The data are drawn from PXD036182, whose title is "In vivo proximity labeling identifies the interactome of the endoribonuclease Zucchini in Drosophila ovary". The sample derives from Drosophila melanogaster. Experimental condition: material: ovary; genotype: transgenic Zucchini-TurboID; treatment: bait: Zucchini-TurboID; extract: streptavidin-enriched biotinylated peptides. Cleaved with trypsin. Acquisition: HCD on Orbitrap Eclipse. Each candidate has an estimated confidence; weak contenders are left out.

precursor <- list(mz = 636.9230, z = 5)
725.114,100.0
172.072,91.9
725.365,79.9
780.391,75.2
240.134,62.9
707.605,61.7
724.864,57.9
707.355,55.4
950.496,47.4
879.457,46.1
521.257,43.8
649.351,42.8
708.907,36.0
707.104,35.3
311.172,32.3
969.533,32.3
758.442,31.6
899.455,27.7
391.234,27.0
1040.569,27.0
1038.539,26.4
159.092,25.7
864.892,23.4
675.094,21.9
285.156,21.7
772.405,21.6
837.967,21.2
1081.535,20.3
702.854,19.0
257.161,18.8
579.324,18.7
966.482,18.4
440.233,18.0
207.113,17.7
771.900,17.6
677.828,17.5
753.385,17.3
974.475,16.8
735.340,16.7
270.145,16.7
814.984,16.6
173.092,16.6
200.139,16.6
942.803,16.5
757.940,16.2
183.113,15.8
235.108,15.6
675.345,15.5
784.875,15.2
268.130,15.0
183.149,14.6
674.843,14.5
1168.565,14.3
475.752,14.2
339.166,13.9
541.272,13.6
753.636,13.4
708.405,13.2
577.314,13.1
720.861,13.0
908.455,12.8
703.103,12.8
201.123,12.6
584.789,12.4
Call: GNIAESLLREGLAKC(cam)VDWSMAVMKTGTDK
Confidence: 0.99
Modified residues: carbamidomethylation on C15; Formula: C135H226N38O44S3; Precursor error: +0.3 ppm; Intensity explained: 37%; Bonds covered: 14 of 28; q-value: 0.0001; Protein: Staphylococcal nuclease domain-containing protein 1 (Tudor-SN, Q9W0S7); Residues: 287-315; Taxon: Drosophila melanogaster; Observed mass: 3179.579 Da; Order taken from the database: G1-N2, A4-E5, S6-K14, T25-K29
Marked peaks: 159.092 immonium W, 172.072 b2, 173.092 y3-H2O(2+), 257.161 a3, 268.130 b3-NH3, 285.156 b3, 339.166 b4-NH3, 440.233 y8(2+), 475.752 y9(2+), 521.257 y5, 541.272 y10(2+), 584.789 y11(2+), 649.351 y6, 677.828 y12(2+), 735.340 y13(2+), 780.391 y7, 784.875 y14(2+), 864.892 y15(2+), 879.457 y8, 899.455 y24(3+), 950.496 y9, 1081.535 y10, 1168.565 y11